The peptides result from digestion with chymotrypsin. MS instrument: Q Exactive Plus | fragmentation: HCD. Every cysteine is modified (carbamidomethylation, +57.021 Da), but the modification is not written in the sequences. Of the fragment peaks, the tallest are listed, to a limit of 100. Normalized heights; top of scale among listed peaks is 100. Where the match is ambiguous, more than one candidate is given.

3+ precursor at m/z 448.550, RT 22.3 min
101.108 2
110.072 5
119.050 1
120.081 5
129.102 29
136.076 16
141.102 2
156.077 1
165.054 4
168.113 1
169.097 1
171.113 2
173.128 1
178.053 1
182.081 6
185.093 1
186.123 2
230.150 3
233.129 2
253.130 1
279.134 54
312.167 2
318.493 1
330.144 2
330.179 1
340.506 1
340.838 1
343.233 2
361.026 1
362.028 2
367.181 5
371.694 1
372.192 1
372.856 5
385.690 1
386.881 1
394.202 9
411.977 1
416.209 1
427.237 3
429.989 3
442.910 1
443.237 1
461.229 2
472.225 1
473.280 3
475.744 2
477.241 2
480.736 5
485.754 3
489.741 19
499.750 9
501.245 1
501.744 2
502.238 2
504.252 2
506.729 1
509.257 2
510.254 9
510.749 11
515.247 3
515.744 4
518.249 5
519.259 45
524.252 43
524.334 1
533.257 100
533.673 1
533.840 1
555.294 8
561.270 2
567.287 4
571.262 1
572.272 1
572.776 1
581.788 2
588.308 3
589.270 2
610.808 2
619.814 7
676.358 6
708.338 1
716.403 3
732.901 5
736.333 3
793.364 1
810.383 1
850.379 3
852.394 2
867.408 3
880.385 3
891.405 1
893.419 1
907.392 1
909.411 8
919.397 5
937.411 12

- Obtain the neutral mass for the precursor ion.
  1342.628 Da, obtained as 3 × (m/z − 1.00728).

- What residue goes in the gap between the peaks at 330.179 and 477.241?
  The gap comes to 147.062. The residue that fits is phenylalanine (F), residue mass 147.068.

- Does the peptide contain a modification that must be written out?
  Modifications to report: none.

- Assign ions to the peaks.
  182.08 [y1], 279.13 [y2], 810.38 [y8], 186.12 [b2], 330.18 [b4], 477.24 [b5], 461.23 [b10 2+], 489.74 [b11 2+], 533.26 [b12 2+], 581.79 [b13 2+], 736.33 [y7-NH3], 850.38 [y9-NH3], 168.11 [b2-H2O], 169.10 [b2-NH3], 312.17 [b4-H2O], 480.74 [b11-H2O 2+], 524.25 [b12-H2O 2+], 572.78 [b13-H2O 2+], 101.11 [a1], 185.09 [int SP], 120.08 [Imm-F], 136.08 [Imm-Y]

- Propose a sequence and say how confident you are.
  KGGSFGGRSSGSPY
Probability correct: 99%

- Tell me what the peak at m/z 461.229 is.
  At m/z 461.229: b10 2+, corresponding to the first 10 residues (KGGSFGGRSS), charge 2+.

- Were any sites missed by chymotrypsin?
  1 in total, after F5.